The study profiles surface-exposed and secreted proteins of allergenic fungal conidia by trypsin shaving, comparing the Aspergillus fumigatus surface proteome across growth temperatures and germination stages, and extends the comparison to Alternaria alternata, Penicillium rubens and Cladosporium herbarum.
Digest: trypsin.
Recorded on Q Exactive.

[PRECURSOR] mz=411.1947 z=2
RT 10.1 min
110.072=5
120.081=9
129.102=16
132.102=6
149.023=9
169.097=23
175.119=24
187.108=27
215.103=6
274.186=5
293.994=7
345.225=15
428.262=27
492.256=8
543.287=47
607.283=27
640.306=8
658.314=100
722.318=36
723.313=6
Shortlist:
1) VDDM[+15.9949]AVR (confident, 99%)
Formula: C32H56N10O13S | Calculated monoisotopic mass: 820.3749 Da | Precursor mass error: -0.1 ppm | Intensity explained: 78% | Bonds covered: 6 of 6 | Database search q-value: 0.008 | Observed mass: 820.375 Da | Order not fixed by the main ion series: none
Annotation:
110.072=5 unknown
120.081=9 unknown
129.102=16 unknown
132.102=6 unknown
149.023=9 unknown
169.097=23 unknown
175.119=24 y1
187.108=27 a2
215.103=6 b2
274.186=5 y2
293.994=7 unknown
345.225=15 y3
428.262=27 y4-64
492.256=8 y4
543.287=47 y5-64
607.283=27 y5
640.306=8 unknown
658.314=100 y6-64
722.318=36 y6
723.313=6 unknown